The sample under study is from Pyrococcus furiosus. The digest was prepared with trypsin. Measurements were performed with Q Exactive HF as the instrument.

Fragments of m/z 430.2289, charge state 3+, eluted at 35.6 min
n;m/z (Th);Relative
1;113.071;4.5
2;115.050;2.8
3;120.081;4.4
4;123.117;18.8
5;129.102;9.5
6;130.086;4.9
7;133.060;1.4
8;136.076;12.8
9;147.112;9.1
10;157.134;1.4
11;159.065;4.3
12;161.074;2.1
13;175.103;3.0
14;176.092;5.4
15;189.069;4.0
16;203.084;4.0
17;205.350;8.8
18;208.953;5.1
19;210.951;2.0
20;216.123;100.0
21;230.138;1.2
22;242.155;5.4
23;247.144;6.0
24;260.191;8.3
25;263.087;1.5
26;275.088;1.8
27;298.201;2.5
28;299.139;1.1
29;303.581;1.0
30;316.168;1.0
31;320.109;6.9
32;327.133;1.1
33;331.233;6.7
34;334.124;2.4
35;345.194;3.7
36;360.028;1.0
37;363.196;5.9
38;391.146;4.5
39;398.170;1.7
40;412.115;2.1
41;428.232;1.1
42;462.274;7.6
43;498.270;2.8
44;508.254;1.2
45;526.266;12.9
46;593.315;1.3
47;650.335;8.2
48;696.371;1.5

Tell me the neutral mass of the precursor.
Taking the proton mass 1.00728 off the m/z and then multiplying by 3 gives 1287.665 Da.

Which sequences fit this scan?
KAYYLGMMALK (confidence 90%)

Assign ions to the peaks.
526.266 = b4, 136.076 = imm. Y, 129.102 = y1-H2O, 147.112 = y1, 650.335 = y6, 462.274 = y4, 320.109 = int GMM, 331.233 = y3, 130.086 = y1-NH3, 391.146 = int GMMA, 345.194 = b3-H2O, 498.270 = a4, 334.124 = int MMA, 398.170 = int AYY, 696.371 = b6, 593.315 = y5, 508.254 = b4-H2O, 316.168 = int MAL

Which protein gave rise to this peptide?
DNA-directed RNA polymerase subunit beta (PF1564, Q8U0M3), residues 313 to 323.

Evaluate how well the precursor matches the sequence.
The theoretical m/z is 430.2313, which gives an error of -5.5 ppm.

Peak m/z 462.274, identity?
Identity of m/z 462.274: y4 - the last 4 residues (MALK), charge 1+.